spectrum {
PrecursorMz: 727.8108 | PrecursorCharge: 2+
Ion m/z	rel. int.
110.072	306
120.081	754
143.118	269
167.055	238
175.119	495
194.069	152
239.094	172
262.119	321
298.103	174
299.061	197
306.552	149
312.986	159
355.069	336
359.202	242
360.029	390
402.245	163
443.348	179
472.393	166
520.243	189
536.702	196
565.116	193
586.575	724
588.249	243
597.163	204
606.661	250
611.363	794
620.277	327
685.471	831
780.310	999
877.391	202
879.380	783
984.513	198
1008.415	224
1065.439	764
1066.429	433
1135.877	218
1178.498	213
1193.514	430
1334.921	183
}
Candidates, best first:
1. FNQGEVC(cam)TC(cam)PSR (confidence 99%)
Elemental formula: C58H91N19O21S2
Monoisotopic mass: 1453.6078 Da
Precursor error: -0.5 ppm
Matched intensity: 41%
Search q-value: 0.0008
Peptide ends: one end was not made by the enzyme
Order not fixed by the main ion series: F1-N2, T8-C9, P10-S11
Fragment ions:
y1: 175.119
y3: 359.202
y5: 620.277
y6: 780.310
y7: 879.380
y8: 1008.415
y9: 1065.439
y10: 1193.514
b2: 262.119
y10-H2O^2: 588.249
immonium F: 120.081

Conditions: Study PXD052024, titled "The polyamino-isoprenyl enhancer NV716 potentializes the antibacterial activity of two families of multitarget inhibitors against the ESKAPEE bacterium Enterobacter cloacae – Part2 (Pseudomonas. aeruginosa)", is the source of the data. Sample organism: Pseudomonas aeruginosa BWHPSA046. Experimental condition: strain: PAO1; material: total cell lysate; extract: streptavidin enrichment of desthiobiotin-clicked proteins. Digestion protease: trypsin. Instrument of acquisition: Q Exactive Plus. Peaks come from MaxQuant's processed lists, in which most multiply charged fragments are given as 1+.